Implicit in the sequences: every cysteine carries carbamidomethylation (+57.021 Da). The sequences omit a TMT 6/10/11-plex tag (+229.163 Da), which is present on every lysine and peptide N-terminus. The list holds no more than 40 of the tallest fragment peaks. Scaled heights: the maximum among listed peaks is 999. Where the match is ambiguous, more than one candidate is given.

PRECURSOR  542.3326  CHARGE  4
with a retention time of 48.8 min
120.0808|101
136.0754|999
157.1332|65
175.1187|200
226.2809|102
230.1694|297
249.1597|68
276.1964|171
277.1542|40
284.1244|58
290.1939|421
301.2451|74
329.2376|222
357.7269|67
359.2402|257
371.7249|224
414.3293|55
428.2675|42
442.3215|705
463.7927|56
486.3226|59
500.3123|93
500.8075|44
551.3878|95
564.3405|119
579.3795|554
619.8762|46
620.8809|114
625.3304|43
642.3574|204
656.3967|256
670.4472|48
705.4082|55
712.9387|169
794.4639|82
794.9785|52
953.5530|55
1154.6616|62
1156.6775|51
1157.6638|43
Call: VLHYLAIQKPADLAR - 0.99
PTMs: only the fixed ones | Chemical formula: C95[13C]8H170N24[15N]2O24 | Theoretical neutral mass: 2165.3090 Da | Mass error: -3.6 ppm | Bonds covered: 11 of 14 | From protein: Rab3 GTPase-activating protein catalytic subunit (RAB3GAP1, Q15042) | Location: 764-778 | Order not fixed by the main ion series: P10-D12, L13-A14
Peak assignments:
  136.0754 immonium Y
  175.1187 y1+
  230.1694 whole tag
  249.1597 internal YL-CO
  277.1542 internal YL
  284.1244 internal PAD
  290.1939 b3++
  301.2451 a1+
  329.2376 b1+
  359.2402 y3+
  371.7249 b4++
  414.3293 a2+
  428.2675 b5++
  442.3215 b2+
  486.3226 internal QK
  500.3123 y7++
  551.3878 a3+
  564.3405 y8++
  579.3795 b3+
  620.8809 y9++
  625.3304 y6-NH3+
  642.3574 y6+
  656.3967 y10++
  670.4472 internal AIQK
  712.9387 y11++
  794.4639 y12++

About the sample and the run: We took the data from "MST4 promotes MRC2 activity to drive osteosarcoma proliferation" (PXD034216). The sample originates from Homo sapiens. The study examines how the kinase MST4 drives osteosarcoma cell proliferation. SaOS-2 osteosarcoma cells overexpressing MST4 were compared with empty-vector control cells (three dish replicates each) by TMT-labelled quantitative proteomics, with follow-up PRM validation and siRNA knockdown of candidate proteins. The proteins were cleaved with trypsin. Peptides were fragmented with HCD and the spectra were recorded on Orbitrap Fusion.